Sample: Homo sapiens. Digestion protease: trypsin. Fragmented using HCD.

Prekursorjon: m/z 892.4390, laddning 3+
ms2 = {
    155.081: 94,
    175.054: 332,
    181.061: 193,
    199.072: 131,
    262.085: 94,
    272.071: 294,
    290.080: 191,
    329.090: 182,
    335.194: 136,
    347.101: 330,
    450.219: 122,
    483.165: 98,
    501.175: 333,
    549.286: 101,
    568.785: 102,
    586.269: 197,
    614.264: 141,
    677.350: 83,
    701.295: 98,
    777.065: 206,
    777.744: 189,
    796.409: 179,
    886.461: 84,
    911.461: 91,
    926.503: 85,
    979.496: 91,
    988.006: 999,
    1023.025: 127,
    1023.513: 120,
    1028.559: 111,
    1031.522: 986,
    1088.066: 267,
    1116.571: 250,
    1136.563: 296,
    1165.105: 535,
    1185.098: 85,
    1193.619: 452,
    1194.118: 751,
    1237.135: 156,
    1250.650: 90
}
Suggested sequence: [Acetyl]-C[Carbamidomethyl]SGPGLSPGMVRANLPQSFQVDTSK
Probability correct: 99%
Modified residues: acetylation on the N-terminus and carbamidomethylation on C1; Chemical formula: C113H183N33O38S2; Calculated mass: 2674.2843 Da; Explained intensity: 85%; Bonds covered: 13 of 24; Protein's organism: Homo sapiens; Residues the ladder does not order: P8-L15, P16-Q17, S18-F19, T23-K25
Peak identities:
988.006 y18++
1031.522 y19++
1194.118 y23++ iso1
1165.105 y22++
1193.619 y23++
501.175 b5+
175.054 a1+
347.101 b3+
1136.563 y10+
272.071 b2-H2O+
1088.066 y20++
1116.571 y21++
586.269 a6+
290.080 b2+
329.090 b3-H2O+
1237.135 y24++
614.264 b6+
335.194 y3+
1023.025 y19-NH3++
450.219 y4+
568.785 y10++
549.286 y5+
701.295 b7+
483.165 b5-H2O+
262.085 a2+
155.081 internal GP
979.496 y18-NH3++
911.461 y8+
1185.098 y23-NH3++
677.350 y6+